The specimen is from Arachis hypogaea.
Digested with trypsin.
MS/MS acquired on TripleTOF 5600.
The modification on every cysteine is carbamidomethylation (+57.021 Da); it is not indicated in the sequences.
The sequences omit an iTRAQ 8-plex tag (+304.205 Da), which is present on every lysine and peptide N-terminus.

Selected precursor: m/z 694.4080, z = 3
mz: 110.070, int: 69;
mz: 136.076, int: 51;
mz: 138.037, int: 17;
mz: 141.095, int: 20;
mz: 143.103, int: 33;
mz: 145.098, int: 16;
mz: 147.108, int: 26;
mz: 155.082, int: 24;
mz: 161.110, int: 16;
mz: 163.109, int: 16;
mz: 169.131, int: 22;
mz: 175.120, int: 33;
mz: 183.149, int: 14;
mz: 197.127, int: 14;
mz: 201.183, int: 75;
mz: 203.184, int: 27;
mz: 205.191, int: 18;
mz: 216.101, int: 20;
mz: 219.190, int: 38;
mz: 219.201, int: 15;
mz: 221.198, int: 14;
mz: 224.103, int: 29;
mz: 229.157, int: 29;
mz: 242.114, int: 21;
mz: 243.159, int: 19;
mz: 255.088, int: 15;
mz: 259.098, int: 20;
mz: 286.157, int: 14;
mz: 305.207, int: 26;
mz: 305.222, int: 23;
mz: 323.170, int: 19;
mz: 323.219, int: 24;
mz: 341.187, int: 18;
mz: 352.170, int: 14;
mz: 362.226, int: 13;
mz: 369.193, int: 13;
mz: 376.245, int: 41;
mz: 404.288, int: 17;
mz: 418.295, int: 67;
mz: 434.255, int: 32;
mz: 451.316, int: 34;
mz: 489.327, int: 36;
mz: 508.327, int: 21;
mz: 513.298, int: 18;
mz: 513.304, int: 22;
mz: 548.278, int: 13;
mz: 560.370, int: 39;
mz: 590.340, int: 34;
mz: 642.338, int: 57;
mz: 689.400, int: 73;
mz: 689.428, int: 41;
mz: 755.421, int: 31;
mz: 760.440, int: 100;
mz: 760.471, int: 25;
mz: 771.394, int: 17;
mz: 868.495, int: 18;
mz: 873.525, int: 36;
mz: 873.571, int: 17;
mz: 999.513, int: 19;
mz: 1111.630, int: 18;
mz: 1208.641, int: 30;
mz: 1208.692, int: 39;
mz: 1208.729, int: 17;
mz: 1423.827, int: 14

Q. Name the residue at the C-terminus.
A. R, that is, arginine.

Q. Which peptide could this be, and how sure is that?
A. IAAEAIPGSVLITTAHGR [almost certain, 99%]

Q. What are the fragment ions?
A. H immonium = 110.070; y1 = 175.120; internal-PGS-H2O = 224.103; internal-PGS = 242.114; y3-NH3 = 352.170; y3 = 369.193; b1 = 418.295; b2 = 489.327; b3 = 560.370; y6 = 642.338; b4 = 689.400; y7 = 755.421; b5 = 760.440; y8 = 868.495; b6 = 873.525; y11 = 1111.630; y12 = 1208.692

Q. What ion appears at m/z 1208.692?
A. Assignment for m/z 1208.692: y12, i.e. the last 12 residues (PGSVLITTAHGR), charge 1+.

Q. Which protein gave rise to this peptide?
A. Delta(3)-Delta(2)-enoyl-CoA isomerase (Ahy_B10g101006, A0A444WY93), residues 41 to 58.

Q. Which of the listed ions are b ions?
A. b1, b2, b3, b4, b5 and b6.